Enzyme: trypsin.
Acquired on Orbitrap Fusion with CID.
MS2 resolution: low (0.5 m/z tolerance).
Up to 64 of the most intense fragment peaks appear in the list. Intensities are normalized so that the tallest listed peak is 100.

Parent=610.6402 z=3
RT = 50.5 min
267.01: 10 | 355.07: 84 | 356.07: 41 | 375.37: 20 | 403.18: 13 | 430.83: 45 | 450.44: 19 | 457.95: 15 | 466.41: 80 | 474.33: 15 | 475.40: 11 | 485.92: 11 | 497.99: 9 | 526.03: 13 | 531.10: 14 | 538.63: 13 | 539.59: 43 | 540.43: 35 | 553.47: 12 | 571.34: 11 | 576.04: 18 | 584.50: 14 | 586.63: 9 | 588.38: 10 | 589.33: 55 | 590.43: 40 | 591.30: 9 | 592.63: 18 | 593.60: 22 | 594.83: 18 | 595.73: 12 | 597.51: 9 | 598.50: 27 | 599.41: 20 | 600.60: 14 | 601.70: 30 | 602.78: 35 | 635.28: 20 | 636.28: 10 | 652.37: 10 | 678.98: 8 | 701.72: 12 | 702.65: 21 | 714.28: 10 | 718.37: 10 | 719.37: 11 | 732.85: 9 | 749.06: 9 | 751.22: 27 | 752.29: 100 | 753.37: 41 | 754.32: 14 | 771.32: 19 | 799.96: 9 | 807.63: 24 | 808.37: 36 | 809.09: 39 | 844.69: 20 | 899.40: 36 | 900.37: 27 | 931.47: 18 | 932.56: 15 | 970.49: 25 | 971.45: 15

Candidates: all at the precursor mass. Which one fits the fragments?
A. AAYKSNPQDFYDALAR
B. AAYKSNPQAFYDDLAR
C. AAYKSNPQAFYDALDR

Selected: C, AAYKSNPQAFYDALDR.

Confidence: very strong
Identified fragments:
  403.18 y3
  430.83 b8^2
  466.41 b9^2
  474.33 y4
  485.92 y8^2
  539.59 b10^2
  589.33 y5
  598.50 y10^2
  635.28 b6
  636.28 b6 M+1
  678.98 b12^2
  714.28 b13^2 or b7-H2O
  752.29 y6
  753.37 y6 M+1
  771.32 b14^2
  899.40 y7
  931.47 b9
  970.49 y8
  971.45 y8 M+1